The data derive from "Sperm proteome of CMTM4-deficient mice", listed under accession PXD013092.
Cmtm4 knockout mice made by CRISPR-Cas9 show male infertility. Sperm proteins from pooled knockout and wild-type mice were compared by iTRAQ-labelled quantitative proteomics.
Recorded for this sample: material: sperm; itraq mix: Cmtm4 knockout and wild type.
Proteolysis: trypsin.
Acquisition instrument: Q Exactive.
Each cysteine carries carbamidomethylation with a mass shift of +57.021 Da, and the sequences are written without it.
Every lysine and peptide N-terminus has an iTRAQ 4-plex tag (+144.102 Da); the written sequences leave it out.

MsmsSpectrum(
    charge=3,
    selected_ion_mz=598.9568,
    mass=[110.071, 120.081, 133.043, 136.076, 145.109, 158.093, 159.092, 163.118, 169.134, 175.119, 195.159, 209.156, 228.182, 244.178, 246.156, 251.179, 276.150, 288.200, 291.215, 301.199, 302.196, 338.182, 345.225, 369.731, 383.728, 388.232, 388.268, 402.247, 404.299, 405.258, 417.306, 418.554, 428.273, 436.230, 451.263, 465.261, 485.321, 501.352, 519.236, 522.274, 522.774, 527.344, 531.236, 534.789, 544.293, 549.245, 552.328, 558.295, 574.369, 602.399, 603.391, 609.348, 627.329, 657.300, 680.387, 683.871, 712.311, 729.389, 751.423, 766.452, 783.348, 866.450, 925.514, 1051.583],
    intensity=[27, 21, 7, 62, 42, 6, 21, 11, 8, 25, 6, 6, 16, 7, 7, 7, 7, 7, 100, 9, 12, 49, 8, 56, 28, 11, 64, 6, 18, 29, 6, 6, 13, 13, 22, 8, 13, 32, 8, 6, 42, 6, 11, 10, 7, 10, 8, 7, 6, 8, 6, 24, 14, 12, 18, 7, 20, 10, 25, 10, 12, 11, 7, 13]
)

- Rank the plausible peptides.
  MDGTYACSYTPLK
Confidence in the match: 99%

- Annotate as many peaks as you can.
  imm. C(cam) (133.043), imm. Y (136.076), intact tag (145.109), y3++ (251.179), b1 (276.150), y1 (291.215), y2 (404.299), y3 (501.352), b4-H2O (531.236), b4 (549.245), y4 (602.399), b5 (712.311), b6 (783.348)

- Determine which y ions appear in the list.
  y1, y2, y3 and y4.

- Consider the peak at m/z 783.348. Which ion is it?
  The signal at m/z 783.348 corresponds to b6, namely the first 6 residues (MDGTYA), charge 1+.